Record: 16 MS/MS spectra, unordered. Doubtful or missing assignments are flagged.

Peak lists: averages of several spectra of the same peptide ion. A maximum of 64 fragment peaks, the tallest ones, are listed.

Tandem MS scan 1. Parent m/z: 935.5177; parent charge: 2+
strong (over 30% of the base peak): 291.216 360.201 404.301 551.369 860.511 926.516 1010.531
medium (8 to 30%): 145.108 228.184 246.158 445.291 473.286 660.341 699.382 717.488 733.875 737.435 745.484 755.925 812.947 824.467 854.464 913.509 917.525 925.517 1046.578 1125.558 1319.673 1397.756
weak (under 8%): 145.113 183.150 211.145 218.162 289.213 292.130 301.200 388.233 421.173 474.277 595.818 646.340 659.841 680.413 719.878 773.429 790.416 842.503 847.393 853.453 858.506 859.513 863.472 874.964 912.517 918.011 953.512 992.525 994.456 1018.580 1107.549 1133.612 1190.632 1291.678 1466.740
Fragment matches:
291.22,y1 +K[+144.1021]
404.30,y2 +L
551.37,y3 +F
680.41,y4 +E
737.44,y5 +G
824.47,y6 +S
953.51,y7 +E
1010.53,y8 +G
1125.56,y9 +D
1397.76,y10 +K[+144.1021]
699.38,y10++
755.93,y11++ +I
812.95,y12++ +N
246.16,b1 +[+144.1021]-T
360.20,b2 +N
473.29,b3 +I
745.48,b4 +K[+144.1021]
860.51,b5 +D
917.53,b6 +G
1046.58,b7 +E
1133.61,b8 +S
1190.63,b9 +G
595.82,b9++
1319.67,b10 +E
660.34,b10++
1466.74,b11 +F
733.88,b11++
790.42,b12++ +L
992.53,y8-H2O
1107.55,y9-H2O
842.50,b5-H2O
218.16,a1
445.29,a3
717.49,a4
1018.58,a7
1291.68,a10
926.52,parent-H2O++
388.23,internal K[+144.1021]D
421.17,internal SGEF
145.11,cleaved tag
Top candidate: [+144.1021]-TNIK[+144.1021]DGESGEFLK[+144.1021]
Confidence: near certain
From protein: High molecular weight rhoptry protein 3 (RhopH3, Q8I395)
Taxon: Plasmodium falciparum

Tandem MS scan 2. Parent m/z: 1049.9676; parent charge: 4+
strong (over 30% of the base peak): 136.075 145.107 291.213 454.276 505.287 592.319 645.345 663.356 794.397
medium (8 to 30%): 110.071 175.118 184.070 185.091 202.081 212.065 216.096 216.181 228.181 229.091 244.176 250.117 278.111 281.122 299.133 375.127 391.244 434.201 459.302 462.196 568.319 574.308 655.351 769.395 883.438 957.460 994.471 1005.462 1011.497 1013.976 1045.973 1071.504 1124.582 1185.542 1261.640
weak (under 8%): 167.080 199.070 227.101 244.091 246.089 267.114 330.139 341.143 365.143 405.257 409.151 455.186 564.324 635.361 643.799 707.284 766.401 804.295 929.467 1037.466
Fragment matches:
291.21,y1 +K[+144.1021]
454.28,y2 +Y
568.32,y3 +N
655.35,y4 +S
769.40,y5 +N
883.44,y6 +N
1011.50,y7 +Q
1124.58,y8 +L
1261.64,y9 +H
1045.97,y16++
244.18,b1 +[+144.1021]-V
391.24,b2 +F
505.29,b3 +N
592.32,b4 +S
663.36,b5 +A
794.40,b6 +M
957.46,b7 +Y
1071.50,b8 +N
1185.54,b9 +N
994.47,y7-NH3
1013.98,y16-CH4SO++
1037.47,y16-NH3++
574.31,b4-H2O
645.35,b5-H2O
216.18,a1
564.32,a4
635.36,a5
766.40,a6
929.47,a7
167.08,internal PS-H2O
184.07,internal NS-H2O
185.09,internal PS
202.08,internal NS
216.10,internal NT
227.10,internal PE
229.09,internal NN
244.09,internal EN
246.09,internal MN
250.12,internal YN-CO
278.11,internal YN
281.12,internal PSN-H2O
299.13,internal PSN
330.14,internal NNT
341.14,internal NPE
365.14,internal SNY
409.15,internal MYN
455.19,internal NNPE
462.20,internal PSNY
707.28,internal PSNYMN
110.07,imm(H)
136.08,imm(Y)
145.11,cleaved tag
Top candidate: [+144.1021]-VFNSAMYNNTPSNYMNNPENNNM[+15.9949]NHLQNNSNYK[+144.1021]
Confidence: very likely
Other possibilities: [+144.1021]-VFNSAMYNNTPSNYM[+15.9949]NNPENNNMNHLQNNSNYK[+144.1021] [long shot]

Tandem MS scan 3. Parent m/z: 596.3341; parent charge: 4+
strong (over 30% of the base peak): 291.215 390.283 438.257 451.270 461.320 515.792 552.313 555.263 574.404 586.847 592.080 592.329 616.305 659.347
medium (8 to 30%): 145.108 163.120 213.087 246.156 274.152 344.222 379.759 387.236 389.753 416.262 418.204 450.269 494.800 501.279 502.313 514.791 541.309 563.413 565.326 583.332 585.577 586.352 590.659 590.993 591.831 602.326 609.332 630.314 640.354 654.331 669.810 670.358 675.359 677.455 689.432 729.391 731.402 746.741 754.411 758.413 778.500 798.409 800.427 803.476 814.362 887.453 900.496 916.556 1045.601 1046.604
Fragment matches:
291.22,y1 +K[+144.1021]
563.41,y2 +K[+144.1021]
677.46,y3 +N
778.50,y4 +T
389.75,y4++
583.33,y7++ +C[+57.0215]NI
640.35,y8++ +N
754.41,y10++ +LD
675.36,y13+++ +K[+144.1021]ED
246.16,b1 +[+144.1021]-T
438.26,b5++
494.80,b6++ +L
552.31,b7++ +D
609.33,b8++ +N
591.83,parent-H2O++++
592.08,parent-NH3++++
145.11,cleaved tag
592.33,parent-NH3++++ isotope
Top candidate: [+144.1021]-TIK[+144.1021]EDLDNC[+57.0215]NITNK[+144.1021]K[+144.1021]
Confidence: near certain

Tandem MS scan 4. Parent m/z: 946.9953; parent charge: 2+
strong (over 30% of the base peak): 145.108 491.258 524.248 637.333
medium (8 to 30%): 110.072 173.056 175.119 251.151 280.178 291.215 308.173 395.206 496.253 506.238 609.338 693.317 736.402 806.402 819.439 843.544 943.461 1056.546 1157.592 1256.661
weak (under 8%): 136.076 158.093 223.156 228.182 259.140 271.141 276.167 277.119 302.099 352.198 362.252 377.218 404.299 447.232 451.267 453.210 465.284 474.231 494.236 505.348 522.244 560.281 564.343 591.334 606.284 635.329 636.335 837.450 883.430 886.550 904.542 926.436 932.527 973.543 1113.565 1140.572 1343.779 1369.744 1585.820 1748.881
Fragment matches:
175.12,y1 +R
276.17,y2 +T
377.22,y3 +T
491.26,y4 +N
606.28,y5 +D
693.32,y6 +S
806.40,y7 +L
943.46,y8 +H
1056.55,y9 +I
1157.59,y10 +T
1256.66,y11 +V
1369.74,y12 +I
1585.82,y14 +SE
308.17,b1 +[+144.1021]-Y
395.21,b2 +S
524.25,b3 +E
637.33,b4 +I
736.40,b5 +V
837.45,b6 +T
158.09,y1-NH3
259.14,y2-NH3
474.23,y4-NH3
926.44,y8-NH3
1140.57,y10-NH3
506.24,b3-H2O
819.44,b6-H2O
932.53,b7-H2O
280.18,a1
496.25,a3
609.34,a4
223.16,internal IH-CO
251.15,internal IH
352.20,internal TIH
451.27,internal VTIH
453.21,internal HLSD
465.28,internal TIHL
110.07,imm(H)
136.08,imm(Y)
145.11,cleaved tag
Top candidate: [+144.1021]-YSEIVTIHLSDNTTR
Confidence: near certain

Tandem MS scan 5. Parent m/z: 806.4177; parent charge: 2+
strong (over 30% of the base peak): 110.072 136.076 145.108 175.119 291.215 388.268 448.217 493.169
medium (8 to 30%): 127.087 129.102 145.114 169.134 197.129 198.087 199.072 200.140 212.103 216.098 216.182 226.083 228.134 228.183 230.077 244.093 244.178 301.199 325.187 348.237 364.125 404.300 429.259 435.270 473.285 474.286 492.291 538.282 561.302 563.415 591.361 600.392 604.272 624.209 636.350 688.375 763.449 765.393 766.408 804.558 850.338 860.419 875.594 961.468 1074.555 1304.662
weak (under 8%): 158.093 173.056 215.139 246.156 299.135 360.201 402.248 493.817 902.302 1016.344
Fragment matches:
175.12,y1 +R
246.16,y2 +A
688.38,y6
860.42,y8 +GD
961.47,y9 +T
1074.56,y10 +I
244.18,b1 +[+144.1021]-V
538.28,b3 +FM[+15.9949]
158.09,y1-NH3
1304.66,y12-CH4SO
474.29,b3-CH4SO
216.18,a1
145.11,cleaved tag
Top candidate: [+144.1021]-VFM[+15.9949]ITGDNINTAR
Confidence: very likely

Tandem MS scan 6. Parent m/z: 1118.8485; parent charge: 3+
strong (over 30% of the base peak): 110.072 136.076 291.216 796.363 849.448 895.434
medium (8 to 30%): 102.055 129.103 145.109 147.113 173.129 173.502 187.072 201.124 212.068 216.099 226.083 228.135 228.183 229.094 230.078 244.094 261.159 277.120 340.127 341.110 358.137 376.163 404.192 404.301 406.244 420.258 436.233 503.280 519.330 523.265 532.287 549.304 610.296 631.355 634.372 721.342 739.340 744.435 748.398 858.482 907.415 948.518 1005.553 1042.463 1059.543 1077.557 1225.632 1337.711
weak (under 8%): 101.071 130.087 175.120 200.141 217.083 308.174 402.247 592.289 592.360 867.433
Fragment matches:
291.22,y1 +K[+144.1021]
406.24,y2 +D
519.33,y3 +L
748.40,y5 +DN
849.45,y6 +T
948.52,y7 +V
1077.56,y8 +E
1337.71,y10 +LF
308.17,b1 +[+144.1021]-Y
436.23,b2 +Q
523.27,b3 +S
610.30,b4 +S
739.34,b5 +E
796.36,b6 +G
895.43,b7 +V
1042.46,b8 +M[+15.9949]
1059.54,y8-H2O
592.29,b4-H2O
867.43,a7
173.13,internal VT-CO
187.07,internal EG
200.14,internal NL-CO
201.12,internal VT
216.10,internal QS
217.08,internal SE
226.08,internal NE-H2O
228.14,internal NL
229.09,internal NN
230.08,internal DN
244.09,internal NE
261.16,internal FL
277.12,internal FE
340.13,internal NEN-H2O
358.14,internal NEN
376.16,internal NNF
101.07,imm(Q)
102.06,imm(E)
136.08,imm(Y)
145.11,cleaved tag
Top candidate: [+144.1021]-YQSSEGVM[+15.9949]NENNENNFLFEVTDNLDK[+144.1021]
Confidence: near certain

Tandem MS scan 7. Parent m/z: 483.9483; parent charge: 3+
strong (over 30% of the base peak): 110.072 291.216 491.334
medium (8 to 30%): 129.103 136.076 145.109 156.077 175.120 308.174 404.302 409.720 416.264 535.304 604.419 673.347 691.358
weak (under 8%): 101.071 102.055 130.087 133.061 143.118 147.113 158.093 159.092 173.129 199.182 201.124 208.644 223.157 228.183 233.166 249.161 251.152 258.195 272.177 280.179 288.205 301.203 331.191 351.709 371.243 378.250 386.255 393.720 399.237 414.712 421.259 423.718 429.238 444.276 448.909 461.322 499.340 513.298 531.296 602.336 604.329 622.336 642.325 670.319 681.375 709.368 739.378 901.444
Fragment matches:
291.22,y1 +K[+144.1021]
404.30,y2 +L
491.33,y3 +S
604.42,y4 +L
371.24,y5++ +H
308.17,b1 +[+144.1021]-Y
421.26,b2 +I
535.30,b3 +N
622.34,b4 +S
709.37,b5 +S
423.72,b6++ +H
604.33,b4-H2O
691.36,b5-H2O
414.71,b6-H2O++
280.18,a1
681.38,a5
173.13,internal LS-CO
201.12,internal LS
223.16,internal HL-CO
251.15,internal HL
110.07,imm(H)
136.08,imm(Y)
145.11,cleaved tag
Top candidate: [+144.1021]-YINSSHLSLK[+144.1021]
Confidence: near certain

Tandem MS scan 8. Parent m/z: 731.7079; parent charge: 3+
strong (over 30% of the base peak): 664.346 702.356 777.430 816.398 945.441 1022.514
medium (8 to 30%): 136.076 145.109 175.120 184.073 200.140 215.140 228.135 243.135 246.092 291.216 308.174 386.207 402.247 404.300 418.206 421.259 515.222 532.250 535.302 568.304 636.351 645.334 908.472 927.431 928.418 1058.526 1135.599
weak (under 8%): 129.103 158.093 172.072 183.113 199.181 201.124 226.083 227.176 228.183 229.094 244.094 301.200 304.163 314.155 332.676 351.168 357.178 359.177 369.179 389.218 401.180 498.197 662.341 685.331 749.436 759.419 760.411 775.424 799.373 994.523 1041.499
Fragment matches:
175.12,y1 +R
304.16,y2 +E
418.21,y3 +N
532.25,y4 +N
645.33,y5 +L
702.36,y6 +G
816.40,y7 +N
945.44,y8 +E
1058.53,y9 +L
308.17,b1 +[+144.1021]-Y
421.26,b2 +I
535.30,b3 +N
664.35,b4 +E
777.43,b5 +L
908.47,b6 +M
1022.51,b7 +N
1135.60,b8 +L
158.09,y1-NH3
401.18,y3-NH3
515.22,y4-NH3
685.33,y6-NH3
799.37,y7-NH3
927.43,y8-H2O
928.42,y8-NH3
1041.50,y9-NH3
759.42,b5-H2O
636.35,a4
749.44,a5
994.52,a7
172.07,internal NG
199.18,internal LL-CO
200.14,internal IN-CO
215.14,internal EL-CO
226.08,internal NE-H2O
227.18,internal LL
228.14,internal IN
229.09,internal NN
243.14,internal EL
244.09,internal NE
246.09,internal MN
357.18,internal INE
359.18,internal LMN
136.08,imm(Y)
145.11,cleaved tag
760.41,b5-H2O isotope
Top candidate: [+144.1021]-YINELMNLLENGLNNER
Confidence: near certain

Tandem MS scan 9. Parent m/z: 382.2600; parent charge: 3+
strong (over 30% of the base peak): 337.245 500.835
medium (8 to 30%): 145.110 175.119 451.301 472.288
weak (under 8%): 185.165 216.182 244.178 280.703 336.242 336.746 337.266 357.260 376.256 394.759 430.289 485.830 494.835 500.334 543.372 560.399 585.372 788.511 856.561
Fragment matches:
175.12,y1 +R
560.40,y3 +LK[+144.1021]
280.70,y3++
337.25,y4++ +I
788.51,y5 +D
394.76,y5++
451.30,y6++ +I
244.18,b1 +[+144.1021]-V
357.26,b2 +I
472.29,b3 +D
585.37,b4 +I
485.83,b6++ +LK[+144.1021]
430.29,y2-NH3
543.37,y3-NH3
216.18,a1
376.26,parent-H2O+++
145.11,cleaved tag
Top candidate: [+144.1021]-VIDILK[+144.1021]R
Confidence: likely
Other possibilities: [+144.1021]-VLDILK[+144.1021]R [long shot]

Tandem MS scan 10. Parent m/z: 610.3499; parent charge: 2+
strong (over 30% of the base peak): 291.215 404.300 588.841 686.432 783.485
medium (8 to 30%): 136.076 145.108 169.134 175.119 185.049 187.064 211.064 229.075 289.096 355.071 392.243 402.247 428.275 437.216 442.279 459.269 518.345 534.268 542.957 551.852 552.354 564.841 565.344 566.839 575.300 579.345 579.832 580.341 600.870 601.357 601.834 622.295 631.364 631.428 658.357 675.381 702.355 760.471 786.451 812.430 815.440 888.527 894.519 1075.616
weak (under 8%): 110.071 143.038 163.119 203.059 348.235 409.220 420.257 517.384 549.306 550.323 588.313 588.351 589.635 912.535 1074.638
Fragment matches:
291.22,y1 +K[+144.1021]
404.30,y2 +L
518.35,y3 +N
686.43,y5 +PA
783.49,y6 +P
392.24,y6++
912.54,y7 +E
437.22,b2 +[+144.1021]-YE
534.27,b3 +P
702.36,b5 +PA
894.52,y7-H2O
409.22,a2
601.83,parent-NH3++
136.08,imm(Y)
145.11,cleaved tag
Top candidate: [+144.1021]-YEPPANLK[+144.1021]
Confidence: near certain

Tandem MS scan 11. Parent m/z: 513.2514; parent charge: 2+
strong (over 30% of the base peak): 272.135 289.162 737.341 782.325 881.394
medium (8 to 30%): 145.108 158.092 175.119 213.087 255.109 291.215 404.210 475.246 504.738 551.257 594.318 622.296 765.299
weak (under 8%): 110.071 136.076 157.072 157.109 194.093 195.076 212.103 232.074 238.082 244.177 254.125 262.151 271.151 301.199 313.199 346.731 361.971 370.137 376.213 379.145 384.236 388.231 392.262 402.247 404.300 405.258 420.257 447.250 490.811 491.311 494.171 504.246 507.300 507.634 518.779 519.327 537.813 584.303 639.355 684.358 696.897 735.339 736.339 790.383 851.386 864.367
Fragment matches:
175.12,y1 +R
289.16,y2 +N
551.26,y4 +FD
782.33,y6 +C[+57.0215]A
244.18,b1 +[+144.1021]-V
404.21,b2 +C[+57.0215]
475.25,b3 +A
737.34,b5 +FD
851.39,b6 +N
157.11,y1-H2O
158.09,y1-NH3
271.15,y2-H2O
272.14,y2-NH3
765.30,y6-NH3
376.21,a2
447.25,a3
504.25,parent-H2O++
504.74,parent-NH3++
232.07,internal C[+57.0215]A
379.15,internal C[+57.0215]AF
494.17,internal C[+57.0215]AFD
145.11,cleaved tag
Top candidate: [+144.1021]-VC[+57.0215]AFDNR
Confidence: near certain

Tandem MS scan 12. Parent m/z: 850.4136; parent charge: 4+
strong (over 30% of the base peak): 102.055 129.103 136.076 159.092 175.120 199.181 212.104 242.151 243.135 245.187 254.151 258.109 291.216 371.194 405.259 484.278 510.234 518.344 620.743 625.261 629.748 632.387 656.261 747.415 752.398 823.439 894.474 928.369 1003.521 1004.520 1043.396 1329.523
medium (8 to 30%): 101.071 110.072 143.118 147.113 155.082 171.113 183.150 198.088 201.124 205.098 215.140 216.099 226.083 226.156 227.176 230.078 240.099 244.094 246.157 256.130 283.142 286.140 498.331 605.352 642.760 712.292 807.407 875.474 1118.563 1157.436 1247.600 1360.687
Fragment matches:
291.22,y1 +K[+144.1021]
405.26,y2 +N
518.34,y3 +L
632.39,y4 +N
747.42,y5 +D
875.47,y6 +Q
1004.52,y7 +E
1118.56,y8 +N
1247.60,y9 +E
1360.69,y10 +L
510.23,b3 +[+144.1021]-YSD
625.26,b4 +D
712.29,b5 +S
928.37,b7 +TD
1043.40,b8 +D
1157.44,b9 +N
1329.52,b11 +TA
371.19,internal LQE
484.28,internal ILQE
101.07,imm(Q)
102.06,imm(E)
136.08,imm(Y)
Top candidate: [+144.1021]-YSDDSTDDNTAILQELILENEQDNLNK[+144.1021]
Confidence: near certain

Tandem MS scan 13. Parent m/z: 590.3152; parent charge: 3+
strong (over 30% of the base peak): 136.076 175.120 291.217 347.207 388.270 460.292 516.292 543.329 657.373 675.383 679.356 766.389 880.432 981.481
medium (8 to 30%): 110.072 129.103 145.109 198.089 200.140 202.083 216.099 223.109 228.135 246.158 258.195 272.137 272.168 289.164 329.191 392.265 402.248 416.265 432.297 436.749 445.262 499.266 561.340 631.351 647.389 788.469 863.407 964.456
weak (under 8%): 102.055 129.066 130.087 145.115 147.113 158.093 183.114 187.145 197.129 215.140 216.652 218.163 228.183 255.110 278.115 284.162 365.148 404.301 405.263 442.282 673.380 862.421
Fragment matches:
175.12,y1 +R
289.16,y2 +N
402.25,y3 +I
516.29,y4 +N
679.36,y5 +Y
766.39,y6 +S
880.43,y7 +N
981.48,y8 +T
246.16,b1 +[+144.1021]-T
347.21,b2 +T
460.29,b3 +I
561.34,b4 +T
675.38,b5 +N
788.47,b6 +I
158.09,y1-NH3
272.14,y2-NH3
499.27,y4-NH3
862.42,y7-H2O
863.41,y7-NH3
964.46,y8-NH3
442.28,b3-H2O
543.33,b4-H2O
657.37,b5-H2O
218.16,a1
432.30,a3
647.39,a5
187.15,internal TI-CO
197.13,internal TI-H2O
198.09,internal TN-H2O
200.14,internal NI-CO
202.08,internal NS
215.14,internal TI
216.10,internal TN
228.14,internal NI
278.12,internal YN
365.15,internal NSY
136.08,imm(Y)
145.11,cleaved tag
Top candidate: [+144.1021]-TTITNITNSYNINR
Confidence: near certain

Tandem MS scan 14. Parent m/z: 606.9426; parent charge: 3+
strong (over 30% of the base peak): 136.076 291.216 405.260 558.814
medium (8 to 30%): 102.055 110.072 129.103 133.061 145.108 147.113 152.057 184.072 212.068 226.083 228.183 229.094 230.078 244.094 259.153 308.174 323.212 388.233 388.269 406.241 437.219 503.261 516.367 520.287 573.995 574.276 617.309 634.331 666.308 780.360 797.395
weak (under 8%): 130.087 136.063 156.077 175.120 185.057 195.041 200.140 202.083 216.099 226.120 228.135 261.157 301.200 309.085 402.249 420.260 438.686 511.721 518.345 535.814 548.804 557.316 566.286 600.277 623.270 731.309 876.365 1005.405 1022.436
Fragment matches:
291.22,y1 +K[+144.1021]
406.24,y2 +D
520.29,y3 +N
634.33,y4 +N
797.40,y5 +Y
308.17,b1 +[+144.1021]-Y
437.22,b2 +E
1022.44,b7
388.23,y2-H2O
503.26,y3-NH3
617.31,y4-NH3
876.37,b6-NH3
1005.41,b7-NH3
102.06,imm(E)
136.08,imm(Y)
145.11,cleaved tag
Top candidate: [+144.1021]-YENNNNEYNNDK[+144.1021]
Confidence: near certain

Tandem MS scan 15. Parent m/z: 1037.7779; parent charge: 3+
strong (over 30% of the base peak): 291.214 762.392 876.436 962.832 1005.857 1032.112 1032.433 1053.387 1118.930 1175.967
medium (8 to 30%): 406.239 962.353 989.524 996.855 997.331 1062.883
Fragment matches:
291.21,y1 +K[+144.1021]
406.24,y2 +D
762.39,y5 +PC[+57.0215]V
876.44,y6 +N
989.52,y7 +I
996.86,b15-NH3++
1053.39,b16-NH3++
Top candidate: [+144.1021]-YNC[+57.0215]DNDNC[+57.0215]HNNNNESIINPC[+57.0215]VDK[+144.1021]
Confidence: toss-up

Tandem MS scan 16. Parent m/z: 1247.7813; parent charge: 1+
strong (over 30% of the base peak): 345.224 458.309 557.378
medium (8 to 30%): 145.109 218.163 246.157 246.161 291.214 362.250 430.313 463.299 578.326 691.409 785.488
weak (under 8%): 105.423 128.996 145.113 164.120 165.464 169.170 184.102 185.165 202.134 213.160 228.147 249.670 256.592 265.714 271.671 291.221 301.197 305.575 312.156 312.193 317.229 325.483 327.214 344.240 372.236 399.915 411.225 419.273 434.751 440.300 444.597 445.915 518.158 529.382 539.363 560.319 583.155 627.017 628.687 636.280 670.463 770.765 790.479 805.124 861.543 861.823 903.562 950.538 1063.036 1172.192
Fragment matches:
291.21,y1 +K[+144.1021]
362.25,y2 +A
463.30,y3 +T
578.33,y4 +D
691.41,y5 +I
790.48,y6 +V
903.56,y7 +L
246.16,b1 +[+144.1021]-T
345.22,b2 +V
458.31,b3 +L
557.38,b4 +V
670.46,b5 +I
785.49,b6 +D
344.24,y2-H2O
560.32,y4-H2O
539.36,b4-H2O
218.16,a1
317.23,a2
430.31,a3
529.38,a4
185.17,internal VL-CO
213.16,internal VL
145.11,cleaved tag
Top candidate: [+144.1021]-TVLVIDTAK[+144.1021]
Confidence: near certain
From protein: Fructose-bisphosphate aldolase (FBPA, Q7KQL9)
Taxon: Plasmodium falciparum

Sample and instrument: The sample analysed here came from Plasmodium falciparum. The data were collected using HCD fragmentation.